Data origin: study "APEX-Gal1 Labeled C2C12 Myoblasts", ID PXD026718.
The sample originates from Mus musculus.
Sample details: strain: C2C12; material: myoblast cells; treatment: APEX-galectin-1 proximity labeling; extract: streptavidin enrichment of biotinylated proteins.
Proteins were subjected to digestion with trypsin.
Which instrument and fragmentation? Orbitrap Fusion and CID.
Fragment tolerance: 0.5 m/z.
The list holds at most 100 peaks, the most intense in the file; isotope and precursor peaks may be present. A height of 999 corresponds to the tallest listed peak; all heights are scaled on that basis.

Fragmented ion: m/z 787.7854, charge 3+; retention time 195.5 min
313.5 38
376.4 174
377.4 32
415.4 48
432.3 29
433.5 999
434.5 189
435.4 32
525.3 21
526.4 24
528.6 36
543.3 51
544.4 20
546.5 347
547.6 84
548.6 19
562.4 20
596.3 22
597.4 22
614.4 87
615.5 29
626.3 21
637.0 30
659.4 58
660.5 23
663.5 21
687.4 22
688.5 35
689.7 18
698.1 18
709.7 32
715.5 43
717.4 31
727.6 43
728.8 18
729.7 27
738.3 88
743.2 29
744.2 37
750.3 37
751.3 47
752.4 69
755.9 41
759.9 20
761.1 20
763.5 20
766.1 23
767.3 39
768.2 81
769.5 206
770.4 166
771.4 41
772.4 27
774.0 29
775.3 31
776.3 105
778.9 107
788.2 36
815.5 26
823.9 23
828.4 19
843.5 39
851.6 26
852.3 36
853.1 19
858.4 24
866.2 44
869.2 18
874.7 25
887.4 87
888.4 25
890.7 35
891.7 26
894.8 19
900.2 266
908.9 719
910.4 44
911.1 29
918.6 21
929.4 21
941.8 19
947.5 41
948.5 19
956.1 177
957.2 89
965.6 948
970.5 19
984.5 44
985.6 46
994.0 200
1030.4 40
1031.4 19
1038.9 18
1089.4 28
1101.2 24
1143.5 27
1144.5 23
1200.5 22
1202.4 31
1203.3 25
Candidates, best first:
1. SVENLATATTTLTSLAQLLGK[TMT6plex], probability 99%
Formula: C100[13C]4H182N25[15N]O35 | Calculated monoisotopic mass: 2360.3365 Da | Explained intensity: 50% | Protein's organism: Mus musculus | Residues whose order the peaks leave open: S1-L5, A8-T9, L12-Q17
Fragment ions:
376.4 y_1
433.5 y_2
546.5 y_3
659.4 y_4
637.0 y_10(2+)
738.3 y_12(2+)
543.3 b_5
614.4 b_6
715.5 b_7
887.4 b_9
908.9 b_18(2+)
994.0 b_20(2+)
778.9 b_16-18(2+)
956.1 b_19-18(2+)
769.5 b_8-17 or y_5-18
377.4 y_1+i
434.5 y_2+i
544.4 b_5+i
547.6 y_3+i
615.5 b_6+i
660.5 y_4+i
888.4 b_9+i